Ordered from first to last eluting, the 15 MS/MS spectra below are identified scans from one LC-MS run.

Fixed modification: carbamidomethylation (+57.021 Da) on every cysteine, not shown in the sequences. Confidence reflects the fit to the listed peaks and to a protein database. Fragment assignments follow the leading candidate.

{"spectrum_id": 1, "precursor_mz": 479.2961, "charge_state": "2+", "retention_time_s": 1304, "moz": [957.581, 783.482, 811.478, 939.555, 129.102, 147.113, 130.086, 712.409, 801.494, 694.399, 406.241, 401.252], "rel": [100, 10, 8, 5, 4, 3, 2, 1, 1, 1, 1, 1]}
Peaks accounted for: 147.113 (y1), 801.494 (y7), 401.252 (y7^2+), 712.409 (b7), 811.478 (b8), 406.241 (b8^2+), 130.086 (y1-NH3), 783.482 (y7-H2O), 694.399 (b7-H2O), 129.102 (a2), 957.581 (precursor)
Call: GVKRPSSVK
P(correct): 90%
Next best: -
Mods: none
Mass error: +1.0 ppm
Protein: Heterogeneous nuclear ribonucleoprotein L (HNRNPL, P14866)
Protein positions: 525-533
Measured neutral mass: 956.578 Da

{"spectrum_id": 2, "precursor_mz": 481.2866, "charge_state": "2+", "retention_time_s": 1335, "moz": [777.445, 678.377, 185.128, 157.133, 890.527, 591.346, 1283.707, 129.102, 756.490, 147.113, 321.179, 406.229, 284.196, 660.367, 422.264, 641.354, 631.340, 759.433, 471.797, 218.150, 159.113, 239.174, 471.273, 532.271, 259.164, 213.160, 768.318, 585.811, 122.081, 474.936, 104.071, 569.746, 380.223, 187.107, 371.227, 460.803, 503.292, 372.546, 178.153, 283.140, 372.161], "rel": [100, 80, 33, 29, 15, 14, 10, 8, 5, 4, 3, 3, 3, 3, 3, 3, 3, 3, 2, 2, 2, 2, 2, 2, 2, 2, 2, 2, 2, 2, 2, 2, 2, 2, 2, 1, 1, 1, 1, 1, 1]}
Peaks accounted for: 147.113 (y1), 218.150 (y2), 406.229 (y4), 591.346 (y6), 678.377 (y7), 777.445 (y8), 890.527 (y9), 185.128 (b2), 284.196 (b3), 371.227 (b4), 129.102 (y1-H2O), 660.367 (y7-H2O), 759.433 (y8-H2O), 380.223 (y8-H2O^2+), 157.133 (a2), 159.113 (int VS-CO), 187.107 (int VS), 213.160 (int LV)
Call: ALVSGKSTAK
P(correct): 99%
Next best: -
Mods: none
Mass error: -1.8 ppm
Protein: Nucleoporin NUP188 (NUP188, Q5SRE5)
Protein positions: 453-462
Measured neutral mass: 960.559 Da

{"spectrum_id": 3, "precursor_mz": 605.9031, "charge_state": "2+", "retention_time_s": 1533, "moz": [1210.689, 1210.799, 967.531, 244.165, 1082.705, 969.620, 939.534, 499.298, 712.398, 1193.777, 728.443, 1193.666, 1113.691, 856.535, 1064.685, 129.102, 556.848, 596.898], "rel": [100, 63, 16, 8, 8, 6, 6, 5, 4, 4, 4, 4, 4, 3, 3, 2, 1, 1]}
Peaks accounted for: 728.443 (y6), 856.535 (y7), 969.620 (y8), 1082.705 (y9), 1064.685 (b9), 129.102 (y1-H2O), 596.898 (precursor-H2O^2+), 1210.799 (precursor)
Call: KLLKPRSIQK
P(correct): 85%
Next best: -
Mods: none
Mass error: -0.4 ppm
Protein: Zinc finger protein 862 (ZNF862, O60290)
Protein positions: 132-141
Measured neutral mass: 1209.792 Da

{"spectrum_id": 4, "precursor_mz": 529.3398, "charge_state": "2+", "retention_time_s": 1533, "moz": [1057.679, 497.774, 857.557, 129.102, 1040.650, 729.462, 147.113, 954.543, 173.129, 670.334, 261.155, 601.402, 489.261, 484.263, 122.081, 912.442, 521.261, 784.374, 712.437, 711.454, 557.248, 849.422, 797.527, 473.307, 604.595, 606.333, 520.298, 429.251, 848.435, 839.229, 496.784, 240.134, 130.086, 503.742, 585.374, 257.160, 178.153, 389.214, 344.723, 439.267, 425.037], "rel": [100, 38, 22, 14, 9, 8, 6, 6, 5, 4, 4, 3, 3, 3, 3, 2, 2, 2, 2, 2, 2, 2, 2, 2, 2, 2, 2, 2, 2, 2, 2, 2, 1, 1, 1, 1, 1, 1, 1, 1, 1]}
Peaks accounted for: 147.113 (y1), 261.155 (y2), 473.307 (y4), 601.402 (y5), 729.462 (y6), 857.557 (y7), 585.374 (b5), 797.527 (b7), 129.102 (y1-H2O), 130.086 (y1-NH3), 712.437 (y6-NH3), 439.267 (b4-H2O), 173.129 (a2), 1057.679 (precursor)
Call: SLKQKLVNK
P(correct): 99%
Next best: -
Mods: none
Mass error: -0.5 ppm
Protein: Schlafen family member 5 (SLFN5, Q08AF3)
Protein positions: 473-481
Measured neutral mass: 1056.665 Da

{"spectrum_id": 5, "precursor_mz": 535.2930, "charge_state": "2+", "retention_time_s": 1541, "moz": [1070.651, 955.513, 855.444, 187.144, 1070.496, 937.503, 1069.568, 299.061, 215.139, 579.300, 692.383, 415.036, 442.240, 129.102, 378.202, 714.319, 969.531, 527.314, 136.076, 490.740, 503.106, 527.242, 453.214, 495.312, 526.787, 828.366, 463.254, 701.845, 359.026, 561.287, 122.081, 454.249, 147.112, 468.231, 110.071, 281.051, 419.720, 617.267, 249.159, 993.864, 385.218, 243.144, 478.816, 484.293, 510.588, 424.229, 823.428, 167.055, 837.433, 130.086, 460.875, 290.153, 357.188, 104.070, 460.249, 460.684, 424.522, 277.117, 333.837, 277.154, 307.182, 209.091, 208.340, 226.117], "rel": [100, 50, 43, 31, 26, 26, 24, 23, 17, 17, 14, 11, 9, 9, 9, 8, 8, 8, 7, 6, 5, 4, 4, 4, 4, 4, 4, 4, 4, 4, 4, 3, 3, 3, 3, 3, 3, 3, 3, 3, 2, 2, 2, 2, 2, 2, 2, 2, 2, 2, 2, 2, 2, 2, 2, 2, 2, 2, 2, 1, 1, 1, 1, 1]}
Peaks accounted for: 147.112 (y1), 385.218 (y3), 442.240 (y4), 579.300 (y5), 290.153 (y5^2+), 692.383 (y6), 855.444 (y7), 215.139 (b2), 378.202 (b3), 129.102 (y1-H2O), 130.086 (y1-NH3), 424.229 (y4-H2O), 561.287 (y5-H2O), 837.433 (y7-H2O), 187.144 (a2), 110.071 (imm H), 136.076 (imm Y)
Call: TLYIHGHTK
P(correct): 99%
Next best: -
Mods: none
Mass error: -0.2 ppm
Protein: Arf-GAP with Rho-GAP domain, ANK repeat and PH domain-containing protein 2 (ARAP2, Q8WZ64)
Protein positions: 1089-1097
Measured neutral mass: 1068.571 Da

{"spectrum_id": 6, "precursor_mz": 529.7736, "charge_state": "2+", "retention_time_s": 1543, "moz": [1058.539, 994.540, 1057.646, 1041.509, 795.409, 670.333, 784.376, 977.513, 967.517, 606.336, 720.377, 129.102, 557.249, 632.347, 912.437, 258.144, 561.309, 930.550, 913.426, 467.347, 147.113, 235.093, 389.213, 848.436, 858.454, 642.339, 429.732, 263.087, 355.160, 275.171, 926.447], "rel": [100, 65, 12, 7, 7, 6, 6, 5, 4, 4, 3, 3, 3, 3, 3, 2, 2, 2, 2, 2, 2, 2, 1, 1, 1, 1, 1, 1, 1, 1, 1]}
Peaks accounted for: 147.113 (y1), 275.171 (y2), 389.213 (y3), 557.249 (b5), 670.333 (b6), 784.376 (b7), 912.437 (b8), 129.102 (y1-H2O), 258.144 (y2-NH3), 606.336 (b6-CH4SO), 720.377 (b7-CH4SO), 848.436 (b8-CH4SO), 642.339 (a6), 1058.539 (precursor)
Call: (-17.03)-QM(+15.99)RAAINQK
P(correct): 90%
Next best: -
Mods: cyclisation to pyroglutamate on the N-terminus and oxidation on M2
Mass error: -1.1 ppm
Protein: Transcription and mRNA export factor ENY2 (ENY2, Q9NPA8)
Protein positions: 11-19
Measured neutral mass: 1057.533 Da

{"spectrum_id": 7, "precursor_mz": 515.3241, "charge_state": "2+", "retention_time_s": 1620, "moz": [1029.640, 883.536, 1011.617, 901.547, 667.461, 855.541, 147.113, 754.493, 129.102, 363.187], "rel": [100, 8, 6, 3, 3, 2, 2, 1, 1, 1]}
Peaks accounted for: 147.113 (y1), 363.187 (y3), 901.547 (y8), 667.461 (b6), 754.493 (b7), 883.536 (b8), 129.102 (y1-H2O), 855.541 (a8), 1029.640 (precursor)
Call: KLRGIVSEK
P(correct): 90%
Next best: -
Mods: none
Mass error: -0.6 ppm
Protein: Centromere-associated protein E (CENPE, Q02224)
Measured neutral mass: 1028.634 Da

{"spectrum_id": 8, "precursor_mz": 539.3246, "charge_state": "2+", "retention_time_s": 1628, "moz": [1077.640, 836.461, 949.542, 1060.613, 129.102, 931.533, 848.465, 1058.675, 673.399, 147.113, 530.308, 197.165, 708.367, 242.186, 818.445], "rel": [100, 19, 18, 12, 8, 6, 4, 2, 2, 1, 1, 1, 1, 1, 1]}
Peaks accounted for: 147.113 (y1), 673.399 (y6), 836.461 (y7), 949.542 (y8), 242.186 (b2), 931.533 (b8), 129.102 (y1-H2O), 818.445 (y7-H2O), 1077.640 (precursor)
Call: KIYGRALEK
P(correct): 99%
Next best: -
Mods: none
Mass error: +0.4 ppm
Protein: Mitochondrial import inner membrane translocase subunit Tim21 (TIMM21, Q9BVV7)
Protein positions: 140-148
Measured neutral mass: 1076.635 Da

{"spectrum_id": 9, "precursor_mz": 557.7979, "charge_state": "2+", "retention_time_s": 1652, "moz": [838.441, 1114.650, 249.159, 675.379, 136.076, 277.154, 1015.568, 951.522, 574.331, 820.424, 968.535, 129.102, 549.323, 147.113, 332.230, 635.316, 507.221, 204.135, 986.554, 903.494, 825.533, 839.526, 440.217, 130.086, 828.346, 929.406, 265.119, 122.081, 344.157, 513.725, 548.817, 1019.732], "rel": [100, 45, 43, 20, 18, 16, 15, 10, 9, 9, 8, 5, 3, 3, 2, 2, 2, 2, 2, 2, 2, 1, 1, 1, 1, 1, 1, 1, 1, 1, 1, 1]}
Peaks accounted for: 147.113 (y1), 204.135 (y2), 332.230 (y3), 574.331 (y6), 675.379 (y7), 838.441 (y8), 951.522 (y9), 277.154 (b2), 440.217 (b3), 129.102 (y1-H2O), 130.086 (y1-NH3), 820.424 (y8-H2O), 249.159 (a2), 265.119 (int YT), 344.157 (int TGNA), 136.076 (imm Y)
Call: YIYTGNAKGK
P(correct): 99%
Next best: -
Mods: none
Mass error: -0.5 ppm
Protein: Retinoblastoma-binding protein 5 (RBBP5, Q15291)
Protein positions: 165-174
Measured neutral mass: 1113.581 Da

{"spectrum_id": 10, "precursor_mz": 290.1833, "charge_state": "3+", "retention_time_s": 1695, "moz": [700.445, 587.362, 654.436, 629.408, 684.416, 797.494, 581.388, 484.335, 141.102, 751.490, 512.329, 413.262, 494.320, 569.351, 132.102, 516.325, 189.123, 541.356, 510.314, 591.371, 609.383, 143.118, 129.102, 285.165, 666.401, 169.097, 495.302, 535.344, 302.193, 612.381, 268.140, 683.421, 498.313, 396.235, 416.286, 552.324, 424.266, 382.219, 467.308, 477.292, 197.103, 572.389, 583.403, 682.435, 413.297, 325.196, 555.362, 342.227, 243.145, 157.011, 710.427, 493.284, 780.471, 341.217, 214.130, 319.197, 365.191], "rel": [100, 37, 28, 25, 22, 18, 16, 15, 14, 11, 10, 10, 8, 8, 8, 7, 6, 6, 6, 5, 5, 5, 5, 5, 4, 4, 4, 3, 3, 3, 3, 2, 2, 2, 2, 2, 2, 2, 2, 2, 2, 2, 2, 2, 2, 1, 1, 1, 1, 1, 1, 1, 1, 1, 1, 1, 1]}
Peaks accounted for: 132.102 (y1), 189.123 (y2), 416.286 (y4), 572.389 (y5), 629.408 (y6), 700.445 (y7), 797.494 (y8), 169.097 (b2), 555.362 (y5-NH3), 612.381 (y6-NH3), 683.421 (y7-NH3), 780.471 (y8-NH3), 141.102 (a2), 214.130 (int GR), 285.165 (int AGR), 342.227 (int GRK), 382.219 (int PAGR), 413.262 (int AGRK), 510.314 (int PAGRK), 609.383 (int PAGRKV)
Call: APAGRKVGL
P(correct): 98%
Next best: -
Mods: none
Mass error: -1.1 ppm
Protein: Large ribosomal subunit protein uL2 (RPL8, P62917)
Protein positions: 229-237
Measured neutral mass: 867.528 Da

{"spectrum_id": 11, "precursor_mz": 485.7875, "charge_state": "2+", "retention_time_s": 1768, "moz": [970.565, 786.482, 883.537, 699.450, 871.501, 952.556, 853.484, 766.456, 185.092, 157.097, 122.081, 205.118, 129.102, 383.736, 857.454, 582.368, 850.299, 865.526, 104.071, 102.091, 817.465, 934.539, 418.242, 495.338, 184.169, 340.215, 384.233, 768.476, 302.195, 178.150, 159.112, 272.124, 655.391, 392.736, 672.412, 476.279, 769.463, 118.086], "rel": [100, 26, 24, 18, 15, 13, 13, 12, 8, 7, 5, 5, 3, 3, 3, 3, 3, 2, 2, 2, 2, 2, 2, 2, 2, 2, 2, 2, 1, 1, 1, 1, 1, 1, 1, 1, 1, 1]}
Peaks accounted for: 118.086 (y1), 205.118 (y2), 699.450 (y6), 786.482 (y7), 883.537 (y8), 185.092 (b2), 272.124 (b3), 766.456 (b7), 383.736 (b7^2+), 853.484 (b8), 768.476 (y7-H2O), 769.463 (y7-NH3), 865.526 (y8-H2O), 418.242 (b8-H2O^2+), 157.097 (a2), 970.565 (precursor), 495.338 (int PRLK), 582.368 (int PRLKS)
Call: SPSPRLKSV
P(correct): 99%
Next best: -
Mods: none
Mass error: -0.3 ppm
Protein: Phospholipase ABHD3 (ABHD3, Q8WU67)
Protein positions: 326-334
Measured neutral mass: 969.560 Da

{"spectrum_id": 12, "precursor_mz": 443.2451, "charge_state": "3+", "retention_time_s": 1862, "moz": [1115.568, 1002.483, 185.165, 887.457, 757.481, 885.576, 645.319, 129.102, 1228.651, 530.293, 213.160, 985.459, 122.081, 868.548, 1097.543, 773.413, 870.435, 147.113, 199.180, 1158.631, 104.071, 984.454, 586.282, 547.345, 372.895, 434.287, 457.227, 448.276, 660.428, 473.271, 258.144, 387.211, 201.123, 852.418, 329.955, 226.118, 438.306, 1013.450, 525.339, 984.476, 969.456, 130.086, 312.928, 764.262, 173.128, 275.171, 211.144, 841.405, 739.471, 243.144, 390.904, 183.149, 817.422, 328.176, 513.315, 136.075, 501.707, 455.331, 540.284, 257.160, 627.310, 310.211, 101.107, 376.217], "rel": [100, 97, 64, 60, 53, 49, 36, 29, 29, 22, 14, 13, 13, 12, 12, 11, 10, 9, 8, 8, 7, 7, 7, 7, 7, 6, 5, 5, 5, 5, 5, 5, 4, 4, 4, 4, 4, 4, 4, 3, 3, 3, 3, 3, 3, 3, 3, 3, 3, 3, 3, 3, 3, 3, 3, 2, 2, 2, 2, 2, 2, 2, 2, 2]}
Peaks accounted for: 147.113 (y1), 275.171 (y2), 376.217 (y3), 473.271 (y4), 530.293 (y5), 645.319 (y6), 773.413 (y7), 387.211 (y7^2+), 887.457 (y8), 1002.483 (y9), 1115.568 (y10), 1228.651 (y11), 213.160 (b2), 129.102 (y1-H2O), 130.086 (y1-NH3), 257.160 (y2-H2O), 258.144 (y2-NH3), 627.310 (y6-H2O), 870.435 (y8-NH3), 984.476 (y9-H2O), 985.459 (y9-NH3), 185.165 (a2), 243.144 (int NK), 101.107 (imm K)
Call: VIIDNKDGPTQK
P(correct): 99%
Next best: -
Mods: none
Mass error: -0.6 ppm
Protein: Gamma-secretase subunit APH-1B (APH1B, Q8WW43)
Protein positions: 58-69
Measured neutral mass: 1326.713 Da

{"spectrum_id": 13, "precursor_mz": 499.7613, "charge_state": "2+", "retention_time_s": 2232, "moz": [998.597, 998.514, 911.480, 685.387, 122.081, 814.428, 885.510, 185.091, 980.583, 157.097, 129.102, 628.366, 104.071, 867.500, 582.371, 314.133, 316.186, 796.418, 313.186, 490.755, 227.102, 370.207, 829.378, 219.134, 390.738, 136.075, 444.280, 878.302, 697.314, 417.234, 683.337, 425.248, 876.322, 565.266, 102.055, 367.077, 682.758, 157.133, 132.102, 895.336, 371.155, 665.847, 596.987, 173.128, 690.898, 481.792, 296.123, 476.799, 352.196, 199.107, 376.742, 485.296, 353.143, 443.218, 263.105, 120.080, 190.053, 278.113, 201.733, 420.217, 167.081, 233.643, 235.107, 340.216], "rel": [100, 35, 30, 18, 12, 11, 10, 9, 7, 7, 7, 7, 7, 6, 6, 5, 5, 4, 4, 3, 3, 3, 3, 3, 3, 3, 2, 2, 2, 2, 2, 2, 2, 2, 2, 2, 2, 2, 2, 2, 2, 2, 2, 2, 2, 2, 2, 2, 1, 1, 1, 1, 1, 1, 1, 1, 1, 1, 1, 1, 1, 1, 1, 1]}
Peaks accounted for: 132.102 (y1), 219.134 (y2), 316.186 (y3), 444.280 (y4), 628.366 (y6), 685.387 (y7), 814.428 (y8), 911.480 (y9), 185.091 (b2), 314.133 (b3), 371.155 (b4), 683.337 (b7), 796.418 (y8-H2O), 167.081 (b2-H2O), 296.123 (b3-H2O), 353.143 (b4-H2O), 157.097 (a2), 490.755 (precursor-H2O^2+), 998.514 (precursor), 313.186 (int PSK), 370.207 (int GPSK), 102.055 (imm E)
Call: SPEGPSKPSL
P(correct): 99%
Next best: -
Mods: none
Mass error: +0.0 ppm
Protein: Calmodulin-regulated spectrin-associated protein 3 (CAMSAP3, Q9P1Y5)
Protein positions: 487-496
Measured neutral mass: 997.508 Da

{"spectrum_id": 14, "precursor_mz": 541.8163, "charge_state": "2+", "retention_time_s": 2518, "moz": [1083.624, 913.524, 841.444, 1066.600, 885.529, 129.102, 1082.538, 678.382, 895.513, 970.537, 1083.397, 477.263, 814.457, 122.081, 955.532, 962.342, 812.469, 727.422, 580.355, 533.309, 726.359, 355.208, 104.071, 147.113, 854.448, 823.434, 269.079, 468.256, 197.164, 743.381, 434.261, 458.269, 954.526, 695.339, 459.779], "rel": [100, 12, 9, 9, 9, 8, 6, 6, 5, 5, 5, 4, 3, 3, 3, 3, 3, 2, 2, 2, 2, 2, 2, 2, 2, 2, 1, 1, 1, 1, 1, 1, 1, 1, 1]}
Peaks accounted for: 147.113 (y1), 678.382 (y6), 841.444 (y7), 954.526 (y8), 823.434 (b7), 129.102 (y1-H2O)
Call: KIYPSAYIK
P(correct): 90%
Next best: -
Mods: none
Mass error: +0.8 ppm
Protein: Mothers against decapentaplegic homolog 4 (SMAD4, Q13485)
Protein positions: 428-436
Measured neutral mass: 1081.618 Da

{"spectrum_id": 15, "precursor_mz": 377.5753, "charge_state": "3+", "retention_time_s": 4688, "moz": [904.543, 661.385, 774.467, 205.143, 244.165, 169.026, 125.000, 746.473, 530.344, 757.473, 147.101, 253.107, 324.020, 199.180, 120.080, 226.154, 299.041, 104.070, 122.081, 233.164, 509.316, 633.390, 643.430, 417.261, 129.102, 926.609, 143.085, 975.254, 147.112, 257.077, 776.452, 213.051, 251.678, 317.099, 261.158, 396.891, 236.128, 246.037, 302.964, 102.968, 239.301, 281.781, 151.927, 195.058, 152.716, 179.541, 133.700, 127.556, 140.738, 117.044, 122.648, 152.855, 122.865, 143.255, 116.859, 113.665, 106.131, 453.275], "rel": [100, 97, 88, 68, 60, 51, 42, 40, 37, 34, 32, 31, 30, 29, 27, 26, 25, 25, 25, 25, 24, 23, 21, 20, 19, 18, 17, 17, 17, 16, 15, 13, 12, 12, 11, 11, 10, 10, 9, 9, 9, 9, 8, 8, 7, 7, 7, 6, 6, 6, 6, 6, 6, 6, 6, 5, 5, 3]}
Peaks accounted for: 147.112 (y1), 244.165 (y2), 757.473 (y6), 904.543 (y7), 509.316 (y8^2+), 643.430 (b5), 129.102 (y1-H2O), 226.154 (y2-H2O), 199.180 (a2), 417.261 (int FIR), 530.344 (int LFIR), 120.080 (imm F)
Call: ILFIRIMPK
P(correct): 95%
Next best: -
Mods: none
Mass error: -0.4 ppm
Protein: Vesicle transport protein USE1 (USE1, Q9NZ43)
Protein positions: 249-257
Measured neutral mass: 1129.704 Da

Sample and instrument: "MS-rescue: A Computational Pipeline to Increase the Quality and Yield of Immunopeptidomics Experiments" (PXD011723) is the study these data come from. In terms of species, the sample is from Homo sapiens. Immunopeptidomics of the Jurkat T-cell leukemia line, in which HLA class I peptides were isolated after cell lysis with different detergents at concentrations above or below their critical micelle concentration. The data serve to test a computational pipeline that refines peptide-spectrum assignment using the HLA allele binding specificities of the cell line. Sample details: strain: Jurkat; material: cells; health: T-cell acute lymphoblastic leukemia; treatment: lysis with sodium deoxycholate; dose: 0.25% (w/v); extract: HLA class I immunoprecipitation (W6/32); fraction: pooled odd fractions. Digestion protocol: none (no protease). MS/MS acquired on Orbitrap Fusion Lumos.